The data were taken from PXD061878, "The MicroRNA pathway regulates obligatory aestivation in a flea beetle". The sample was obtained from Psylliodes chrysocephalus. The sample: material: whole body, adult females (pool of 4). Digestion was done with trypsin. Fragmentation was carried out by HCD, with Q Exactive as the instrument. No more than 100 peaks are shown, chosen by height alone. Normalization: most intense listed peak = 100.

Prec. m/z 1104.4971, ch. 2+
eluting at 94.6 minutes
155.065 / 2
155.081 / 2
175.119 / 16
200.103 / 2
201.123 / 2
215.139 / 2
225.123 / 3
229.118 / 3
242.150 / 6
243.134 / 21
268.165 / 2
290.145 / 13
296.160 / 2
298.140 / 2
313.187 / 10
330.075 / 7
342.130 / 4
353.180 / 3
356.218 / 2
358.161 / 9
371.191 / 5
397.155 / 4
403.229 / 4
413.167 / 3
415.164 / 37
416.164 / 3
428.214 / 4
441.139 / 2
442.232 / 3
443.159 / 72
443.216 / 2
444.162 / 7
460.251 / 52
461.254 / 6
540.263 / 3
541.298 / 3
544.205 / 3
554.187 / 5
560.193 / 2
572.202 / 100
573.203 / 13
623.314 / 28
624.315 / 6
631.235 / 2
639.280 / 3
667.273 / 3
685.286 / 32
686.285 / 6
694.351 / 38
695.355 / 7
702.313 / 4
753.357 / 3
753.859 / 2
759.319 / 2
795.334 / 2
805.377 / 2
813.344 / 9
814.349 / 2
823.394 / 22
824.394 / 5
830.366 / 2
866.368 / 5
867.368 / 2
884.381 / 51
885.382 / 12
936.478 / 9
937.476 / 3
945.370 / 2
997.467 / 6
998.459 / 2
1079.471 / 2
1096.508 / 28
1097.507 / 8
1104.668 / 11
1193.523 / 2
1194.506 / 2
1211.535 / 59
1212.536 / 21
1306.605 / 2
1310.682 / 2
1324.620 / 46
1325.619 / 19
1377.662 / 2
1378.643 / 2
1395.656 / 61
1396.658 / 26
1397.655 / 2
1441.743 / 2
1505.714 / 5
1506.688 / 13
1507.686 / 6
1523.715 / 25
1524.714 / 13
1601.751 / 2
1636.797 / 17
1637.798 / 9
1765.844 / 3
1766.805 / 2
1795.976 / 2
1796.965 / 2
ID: C[+39.9949]ADLELQALDC[+57.0215]LEAYGLDR
Probability: 75%
Precursor neutral mass: 2206.980 Da
Peak assignments: y1+ at 175.119; internal QA at 200.103; internal DL-CO at 201.123; internal LE-CO at 215.139; internal LE-H2O at 225.123; internal DL at 229.118; internal LQ at 242.150; internal LE at 243.134; y2+ at 290.145; internal LQA at 313.187; b3+ at 330.075; internal ELQ-H2O at 353.180; internal LEL at 356.218; internal DLE at 358.161; internal ELQ at 371.191; y3+ at 403.229; a4+ at 415.164; a4+ iso1 at 416.164; internal QALD at 428.214; internal ELQA at 442.232; b4+ at 443.159; b4+ iso1 at 444.162; y4+ at 460.251; y4+ iso1 at 461.254; a5+ at 544.205; b5-H2O+ at 554.187; b5+ at 572.202; b5+ iso1 at 573.203; y5+ at 623.314; y5+ iso1 at 624.315; b6-H2O+ at 667.273; b6+ at 685.286; b6+ iso1 at 686.285; y6+ at 694.351; y6+ iso1 at 695.355; y13-H2O++ at 753.357; y13-H2O++ iso1 at 753.859; b7-H2O+ at 795.334; y7-H2O+ at 805.377; b7+ at 813.344; b7+ iso1 at 814.349; y7+ at 823.394; y7+ iso1 at 824.394; b8-H2O+ at 866.368; b8-H2O+ iso1 at 867.368; b8+ at 884.381; b8+ iso1 at 885.382; y8+ at 936.478; y8+ iso1 at 937.476; b9+ at 997.467; y9+ at 1096.508; y9+ iso1 at 1097.507; y10-H2O+ at 1193.523; y10-NH3+ at 1194.506; y10+ at 1211.535; y10+ iso1 at 1212.536; y11-H2O+ at 1306.605; y11+ at 1324.620; y11+ iso1 at 1325.619; y12+ at 1395.656; y12+ iso1 at 1396.658; y12+ iso2 at 1397.655; y13-H2O+ at 1505.714; y13-NH3+ at 1506.688; y13-NH3+ iso1 at 1507.686; y13+ at 1523.715; y13+ iso1 at 1524.714; y14+ at 1636.797; y14+ iso1 at 1637.798; y15+ at 1765.844